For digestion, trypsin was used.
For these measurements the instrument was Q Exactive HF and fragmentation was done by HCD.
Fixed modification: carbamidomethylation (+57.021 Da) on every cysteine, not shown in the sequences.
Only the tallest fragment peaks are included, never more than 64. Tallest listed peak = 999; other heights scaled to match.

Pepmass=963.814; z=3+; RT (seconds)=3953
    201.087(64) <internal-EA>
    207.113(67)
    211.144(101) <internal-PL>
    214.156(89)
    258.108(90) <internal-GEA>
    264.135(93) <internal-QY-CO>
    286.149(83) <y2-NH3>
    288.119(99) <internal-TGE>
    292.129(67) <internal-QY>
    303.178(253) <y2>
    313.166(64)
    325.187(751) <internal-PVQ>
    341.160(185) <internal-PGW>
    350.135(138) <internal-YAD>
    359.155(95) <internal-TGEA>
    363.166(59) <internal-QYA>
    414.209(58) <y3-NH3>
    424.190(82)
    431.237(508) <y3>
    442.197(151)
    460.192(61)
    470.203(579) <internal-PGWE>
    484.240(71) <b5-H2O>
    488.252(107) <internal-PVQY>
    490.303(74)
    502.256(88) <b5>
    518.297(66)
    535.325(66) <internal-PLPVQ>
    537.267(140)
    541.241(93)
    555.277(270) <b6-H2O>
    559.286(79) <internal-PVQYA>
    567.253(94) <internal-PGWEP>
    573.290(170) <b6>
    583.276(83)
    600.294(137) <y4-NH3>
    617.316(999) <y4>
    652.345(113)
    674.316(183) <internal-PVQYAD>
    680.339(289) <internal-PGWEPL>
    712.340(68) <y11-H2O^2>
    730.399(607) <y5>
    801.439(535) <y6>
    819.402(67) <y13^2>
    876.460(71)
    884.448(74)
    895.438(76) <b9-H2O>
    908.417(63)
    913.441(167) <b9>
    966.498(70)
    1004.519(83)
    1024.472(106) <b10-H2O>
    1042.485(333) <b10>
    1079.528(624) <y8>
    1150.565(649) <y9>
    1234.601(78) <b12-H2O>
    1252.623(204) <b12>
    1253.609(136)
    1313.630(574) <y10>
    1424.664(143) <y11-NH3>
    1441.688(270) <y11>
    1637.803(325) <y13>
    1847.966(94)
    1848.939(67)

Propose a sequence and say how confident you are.
LTTGEAPGWEPLPVQYADYALWQQR
Assignment confidence: 0.99

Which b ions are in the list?
b5, b6, b9, b10 and b12.

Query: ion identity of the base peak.
The peak at m/z 617.316 belongs to y4, i.e. the last 4 residues (WQQR), charge 1+.

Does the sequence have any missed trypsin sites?
None present.